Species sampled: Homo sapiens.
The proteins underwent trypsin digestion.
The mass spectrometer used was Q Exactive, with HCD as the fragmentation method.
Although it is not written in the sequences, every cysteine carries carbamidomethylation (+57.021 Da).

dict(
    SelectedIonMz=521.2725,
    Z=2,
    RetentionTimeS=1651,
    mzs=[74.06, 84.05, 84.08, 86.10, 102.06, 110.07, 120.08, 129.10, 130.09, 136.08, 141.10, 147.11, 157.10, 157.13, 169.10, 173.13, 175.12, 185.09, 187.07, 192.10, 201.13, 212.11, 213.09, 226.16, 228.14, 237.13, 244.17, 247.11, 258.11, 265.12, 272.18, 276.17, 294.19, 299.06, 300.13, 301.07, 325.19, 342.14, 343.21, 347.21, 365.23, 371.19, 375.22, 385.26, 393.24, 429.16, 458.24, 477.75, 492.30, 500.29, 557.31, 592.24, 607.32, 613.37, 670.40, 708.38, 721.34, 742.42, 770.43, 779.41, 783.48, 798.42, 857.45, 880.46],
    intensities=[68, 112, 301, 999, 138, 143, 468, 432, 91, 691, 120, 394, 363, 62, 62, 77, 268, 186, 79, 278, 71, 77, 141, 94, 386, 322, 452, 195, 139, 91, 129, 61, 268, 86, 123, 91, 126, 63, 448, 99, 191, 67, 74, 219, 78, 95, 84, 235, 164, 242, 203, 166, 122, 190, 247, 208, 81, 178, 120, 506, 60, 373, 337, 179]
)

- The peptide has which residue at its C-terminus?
  Arginine [R].

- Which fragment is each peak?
  175.12,y1 +R
272.18,y2 +P
385.26,y3 +L
500.29,y4 +D
613.37,y5 +I
742.42,y6 +E
857.45,y7 +D
477.75,y8^2+ +P
185.09,b2 +SP
300.13,b3 +D
429.16,b4 +E
157.10,a2
84.05,immonium E-18
86.10,immonium L/I
102.06,immonium E

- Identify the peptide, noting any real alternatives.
  SPDEIDLPR [secure]

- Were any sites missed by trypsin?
  None were missed.